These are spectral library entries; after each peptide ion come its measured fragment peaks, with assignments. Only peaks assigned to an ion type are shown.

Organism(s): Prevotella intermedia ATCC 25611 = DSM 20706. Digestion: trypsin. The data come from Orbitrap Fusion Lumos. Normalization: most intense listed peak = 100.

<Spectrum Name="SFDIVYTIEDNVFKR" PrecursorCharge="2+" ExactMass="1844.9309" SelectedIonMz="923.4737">
<productMz>120.081 136.075 175.118 201.123 207.113 229.118 235.107 237.123 263.102 265.118 303.213 328.187 332.124 350.134 376.187 435.224 445.208 450.282 463.219 510.775 534.293 544.277 549.351 561.301 562.287 642.835 646.370 663.394 692.366 778.420 889.451 890.445 907.463 1020.547 1103.587 1104.575 1121.594 1266.647 1267.638 1284.658 1365.716 1366.703 1383.725 1496.809 1611.830</productMz>
<I>2 5 12 12 19 8 19 2 6 3 3 5 2 100 4 21 4 4 22 2 4 4 2 2 7 3 3 26 2 11 2 2 21 20 2 3 44 5 7 72 2 4 30 3 3</I>
<annotation>"F immonium" "Y immonium" "y1+" "DI-CO internal" "a2+" "DI internal" "b2+" "YT-CO internal" "FD internal" "YT internal" "y2+" "DIV internal" "b3-H2O+" "b3+" "FDI internal" "a4+" "b4-H2O+" "y3+" "b4+" "y8++" "a5+" "b5-H2O+" "y4+" "y9++" "b5+" "y10++" "y5-NH3+" "y5+" "y11++" "y6+" "y7-H2O+" "y7-NH3+" "y7+" "y8+" "y9-H2O+" "y9-NH3+" "y9+" "y10-H2O+" "y10-NH3+" "y10+" "y11-H2O+" "y11-NH3+" "y11+" "y12+" "y13+"</annotation>
</Spectrum>
Match confidence: very high, 99%